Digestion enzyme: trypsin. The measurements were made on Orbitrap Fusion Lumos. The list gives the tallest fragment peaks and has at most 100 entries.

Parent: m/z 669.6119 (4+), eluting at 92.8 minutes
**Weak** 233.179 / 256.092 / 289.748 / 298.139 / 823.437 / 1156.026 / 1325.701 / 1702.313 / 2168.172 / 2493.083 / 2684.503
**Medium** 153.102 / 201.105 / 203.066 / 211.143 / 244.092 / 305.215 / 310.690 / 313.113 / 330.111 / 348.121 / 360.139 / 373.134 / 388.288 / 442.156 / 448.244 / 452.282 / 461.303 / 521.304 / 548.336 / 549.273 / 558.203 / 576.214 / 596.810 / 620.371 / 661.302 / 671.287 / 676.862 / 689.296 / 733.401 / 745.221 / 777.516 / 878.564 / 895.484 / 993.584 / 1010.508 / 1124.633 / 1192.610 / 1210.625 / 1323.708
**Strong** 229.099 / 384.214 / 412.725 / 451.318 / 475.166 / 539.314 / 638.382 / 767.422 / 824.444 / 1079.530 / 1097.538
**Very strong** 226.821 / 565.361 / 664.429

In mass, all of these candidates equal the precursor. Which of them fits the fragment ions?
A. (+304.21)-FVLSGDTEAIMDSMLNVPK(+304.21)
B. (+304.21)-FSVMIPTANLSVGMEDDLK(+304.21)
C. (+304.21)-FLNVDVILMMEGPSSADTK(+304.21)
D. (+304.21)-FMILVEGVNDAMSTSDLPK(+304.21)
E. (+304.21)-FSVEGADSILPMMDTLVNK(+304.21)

Option E, (+304.21)-FSVEGADSILPMMDTLVNK(+304.21). Per candidate, the matched b and y ions number 3 for A, 5 for B, 3 for C, 2 for D and 19 for E.

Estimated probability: 99%
Marked peaks: 565.361 (y2); 664.429 (y3); 638.382 (b3); 767.422 (b4); 539.314 (b2); 451.318 (y1); 475.166 (internal PMMD); 1079.530 (b8-H2O); 824.444 (b5); 229.099 (internal PM); 1097.538 (b8); 895.484 (b6); 777.516 (y4); 689.296 (internal PMMDTL); 452.282 (b1); 1323.708 (b10); 360.139 (internal PMM); 620.371 (b3-H2O); 201.105 (internal PM-CO); 576.214 (internal PMMDT); 1010.508 (b7); 676.862 (y9++); 1210.625 (b9); 1192.610 (b9-H2O); 548.336 (y2-NH3); 305.215 (whole tag); 878.564 (y5); 244.092 (internal GAD); 993.584 (y6); 348.121 (internal MDT); 521.304 (b2-H2O); 733.401 (y10++); 1124.633 (y7); 330.111 (internal MDT-H2O); 203.066 (internal DS); 373.134 (internal EGAD); 211.143 (internal LP)